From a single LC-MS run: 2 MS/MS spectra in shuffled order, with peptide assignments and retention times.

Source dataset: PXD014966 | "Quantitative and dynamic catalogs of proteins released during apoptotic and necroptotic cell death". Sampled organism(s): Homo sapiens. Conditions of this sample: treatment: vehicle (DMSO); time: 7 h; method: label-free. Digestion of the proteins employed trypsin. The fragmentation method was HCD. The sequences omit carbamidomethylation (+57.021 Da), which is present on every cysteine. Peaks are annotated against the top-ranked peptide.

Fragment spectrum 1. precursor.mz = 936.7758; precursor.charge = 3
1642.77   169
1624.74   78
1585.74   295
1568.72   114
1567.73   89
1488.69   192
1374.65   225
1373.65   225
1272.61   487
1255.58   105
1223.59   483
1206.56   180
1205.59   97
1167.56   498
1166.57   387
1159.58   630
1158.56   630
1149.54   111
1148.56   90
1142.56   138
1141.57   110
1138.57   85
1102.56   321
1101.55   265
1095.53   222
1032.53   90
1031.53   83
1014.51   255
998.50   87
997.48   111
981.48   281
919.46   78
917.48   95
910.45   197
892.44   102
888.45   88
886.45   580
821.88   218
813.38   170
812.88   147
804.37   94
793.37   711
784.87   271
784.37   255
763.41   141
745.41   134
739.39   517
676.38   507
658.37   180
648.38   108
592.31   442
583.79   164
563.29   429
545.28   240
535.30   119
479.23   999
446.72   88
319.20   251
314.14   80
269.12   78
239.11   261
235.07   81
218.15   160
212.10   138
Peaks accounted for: 218.15 is y2, 319.20 is y3, 479.23 is y4, 592.31 is y5, 739.39 is y6, 886.45 is y7, 1014.51 is y8, 1101.55 is y9, 1158.56 is y10, 1272.61 is y11, 1373.65 is y12, 1488.69 is y13, 1585.74 is y14, 793.37 is y14++, 1642.77 is y15, 821.88 is y15++, 239.11 is b2, 563.29 is b6, 676.38 is b7, 763.41 is b8, 910.45 is b9, 981.48 is b10, 1095.53 is b11, 1166.57 is b12, 583.79 is b12++, 1223.59 is b13, 997.48 is y8-NH3, 1255.58 is y11-NH3, 1567.73 is y14-H2O, 1568.72 is y14-NH3, 784.37 is y14-H2O++, 784.87 is y14-NH3++, 1624.74 is y15-H2O, 812.88 is y15-H2O++, 545.28 is b6-H2O, 658.37 is b7-H2O, 745.41 is b8-H2O, 892.44 is b9-H2O, 446.72 is b9-H2O++, 917.48 is b10-CH4SO, 1031.53 is b11-CH4SO, 1148.56 is b12-H2O, 1149.54 is b12-NH3, 1205.59 is b13-H2O, 1206.56 is b13-NH3, 535.30 is a6, 648.38 is a7, 1138.57 is a12, 212.10 is int. GPG, 235.07 is int. SM[+15.9949], 314.14 is int. PN[+0.9840]T, 813.38 is y15-H2O++ iso1, 1032.53 is b11-CH4SO iso1, 1102.56 is y9 iso1, 1159.58 is y10 iso1, 1374.65 is y12 iso1
Sequence: HTGPGILSM[+15.9949]ANAGPN[+0.9840]TNGSQFFICTAK - high; HTGPGILSM[+15.9949]ANAGPNTN[+0.9840]GSQFFICTAK - very low
These differ only in where the modification sits.
tR = 74.0 min

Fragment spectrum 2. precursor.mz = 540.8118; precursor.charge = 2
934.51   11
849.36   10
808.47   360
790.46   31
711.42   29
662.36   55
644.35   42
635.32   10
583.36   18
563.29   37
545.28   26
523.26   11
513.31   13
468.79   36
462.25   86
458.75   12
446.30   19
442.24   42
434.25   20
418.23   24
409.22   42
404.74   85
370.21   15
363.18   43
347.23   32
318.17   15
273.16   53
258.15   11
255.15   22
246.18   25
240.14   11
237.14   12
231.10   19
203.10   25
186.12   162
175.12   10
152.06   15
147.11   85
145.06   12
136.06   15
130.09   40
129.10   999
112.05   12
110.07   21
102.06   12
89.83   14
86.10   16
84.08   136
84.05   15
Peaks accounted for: 147.11 is y1, 246.18 is y2, 347.23 is y3, 446.30 is y4, 583.36 is y5, 711.42 is y7, 808.47 is y8, 404.74 is y8++, 468.79 is y9++, 145.06 is b2, 273.16 is b3, 370.21 is b4, 635.32 is b7, 318.17 is b7++, 418.23 is b9++, 934.51 is b10, 129.10 is y1-H2O, 130.09 is y1-NH3, 790.46 is y8-H2O, 255.15 is b3-H2O, 409.22 is b5-H2O, 458.75 is b10-H2O++, 363.18 is int. PGAH, 462.25 is int. PGAHV, 563.29 is int. PGAHVT, 84.08 is imm K-NH3, 110.07 is imm H
Sequence: SGKPGAHVTVK - very high
tR = 13.0 min